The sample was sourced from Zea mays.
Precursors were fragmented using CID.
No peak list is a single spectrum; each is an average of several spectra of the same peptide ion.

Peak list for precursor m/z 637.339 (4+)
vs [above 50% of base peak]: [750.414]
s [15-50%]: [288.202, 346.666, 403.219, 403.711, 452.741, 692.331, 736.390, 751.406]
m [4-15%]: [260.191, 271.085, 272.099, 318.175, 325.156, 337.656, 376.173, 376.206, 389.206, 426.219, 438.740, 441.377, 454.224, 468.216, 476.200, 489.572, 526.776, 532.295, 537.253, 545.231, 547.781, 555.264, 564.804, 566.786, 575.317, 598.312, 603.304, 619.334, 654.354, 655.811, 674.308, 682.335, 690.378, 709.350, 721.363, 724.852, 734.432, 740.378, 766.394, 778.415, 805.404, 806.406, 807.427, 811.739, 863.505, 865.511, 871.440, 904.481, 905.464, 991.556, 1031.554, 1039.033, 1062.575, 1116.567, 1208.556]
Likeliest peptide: PAGDITHLVFATSSSAQLPHIDLR
Assignment confidence: 0.99
PTMs: none; Molecular formula: C113H180N32O35; Bond coverage: 13 of 23; Residues the ladder does not order: P1-I5, F10-S13, P19-I21, L23-R24
Identified fragments: y2 (288.20), y5-H2O(2+) (318.18), b7-H2O(2+) (337.66), b7(2+) (346.67), y3 (403.22), b9(2+) (452.74), b5 (454.22), b6-H2O (537.25), b6 (555.26), y10-NH3(2+) (566.79), y10(2+) (575.32), b12-H2O(2+) (603.30), b13(2+) (655.81), b7-H2O (674.31), b7 (692.33), y6 (750.41), y6 13C (751.41), b8 (805.40), y7 (863.51), y16(2+) (871.44), b9 (904.48), y8 (991.56), y9 (1062.58)